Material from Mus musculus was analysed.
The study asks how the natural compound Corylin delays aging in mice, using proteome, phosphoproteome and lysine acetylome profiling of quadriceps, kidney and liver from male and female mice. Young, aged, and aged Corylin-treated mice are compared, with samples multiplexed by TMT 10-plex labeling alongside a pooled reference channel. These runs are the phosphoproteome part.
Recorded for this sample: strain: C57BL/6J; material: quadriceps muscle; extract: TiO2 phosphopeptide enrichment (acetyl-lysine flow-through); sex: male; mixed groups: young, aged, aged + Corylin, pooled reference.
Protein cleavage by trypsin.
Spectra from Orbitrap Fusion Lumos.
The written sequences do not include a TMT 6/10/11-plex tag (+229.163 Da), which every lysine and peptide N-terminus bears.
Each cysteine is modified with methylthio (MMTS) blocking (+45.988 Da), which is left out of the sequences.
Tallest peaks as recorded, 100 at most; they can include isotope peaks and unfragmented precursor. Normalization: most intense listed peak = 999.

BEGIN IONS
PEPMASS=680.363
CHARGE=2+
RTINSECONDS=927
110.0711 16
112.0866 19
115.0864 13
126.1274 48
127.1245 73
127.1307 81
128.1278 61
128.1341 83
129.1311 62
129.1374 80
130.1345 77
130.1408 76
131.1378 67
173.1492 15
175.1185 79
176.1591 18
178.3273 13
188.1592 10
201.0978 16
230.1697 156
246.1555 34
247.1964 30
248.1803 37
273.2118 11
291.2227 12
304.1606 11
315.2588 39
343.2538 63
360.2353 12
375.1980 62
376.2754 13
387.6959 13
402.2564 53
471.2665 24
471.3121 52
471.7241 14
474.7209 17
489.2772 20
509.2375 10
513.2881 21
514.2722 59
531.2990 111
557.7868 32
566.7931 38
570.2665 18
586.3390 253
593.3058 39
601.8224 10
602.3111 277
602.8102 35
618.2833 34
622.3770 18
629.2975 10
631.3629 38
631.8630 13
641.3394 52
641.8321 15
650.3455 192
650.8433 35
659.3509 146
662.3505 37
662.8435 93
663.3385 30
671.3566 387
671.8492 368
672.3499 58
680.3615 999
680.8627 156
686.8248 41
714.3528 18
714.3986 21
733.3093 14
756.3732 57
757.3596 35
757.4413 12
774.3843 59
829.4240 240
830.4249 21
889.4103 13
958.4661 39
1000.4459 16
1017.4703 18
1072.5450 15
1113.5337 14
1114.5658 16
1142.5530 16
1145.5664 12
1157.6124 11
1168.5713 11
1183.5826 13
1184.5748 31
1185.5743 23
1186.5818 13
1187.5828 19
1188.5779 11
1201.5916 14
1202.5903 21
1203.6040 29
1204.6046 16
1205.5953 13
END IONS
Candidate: LQDQDERAR, probability 99%
Chemical formula: C52[13C]4H95N18[15N]O20
Cleavages seen: 8 of 8
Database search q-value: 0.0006
From protein: Histidine-rich calcium-binding protein (Hrc, Q9WVE4)
Position in protein: 486-494
Protein's organism: Mus musculus
Measured neutral mass: 1358.711 Da
Interpreted peaks: 112.0866 is Imm-R-NH3 | 126.1274 is reporter | 127.1245 is reporter | 127.1307 is reporter | 128.1278 is reporter | 128.1341 is reporter | 129.1311 is reporter | 129.1374 is reporter | 130.1345 is reporter | 130.1408 is reporter | 131.1378 is reporter | 175.1185 is y1 | 230.1697 is cleaved tag | 246.1555 is y2 | 315.2588 is a1 | 343.2538 is b1 | 387.6959 is y6++ | 402.2564 is y3 | 471.3121 is b2 | 509.2375 is y8++ | 513.2881 is y4-H2O | 514.2722 is y4-NH3 | 531.2990 is y4 | 557.7868 is b7++ | 586.3390 is b3 | 593.3058 is b8++ | 629.2975 is y5-NH3 | 671.3566 is parent-H2O++ | 671.8492 is parent-NH3++ | 672.3499 is parent-NH3++ isotope | 680.3615 is parent++ | 680.8627 is parent++ isotope | 714.3986 is b4 | 756.3732 is y6-H2O | 757.3596 is y6-NH3 | 774.3843 is y6 | 829.4240 is b5 | 830.4249 is b5 isotope | 889.4103 is y7 | 958.4661 is b6 | 1000.4459 is y8-NH3 | 1017.4703 is y8 | 1114.5658 is b7 | 1168.5713 is b8-NH3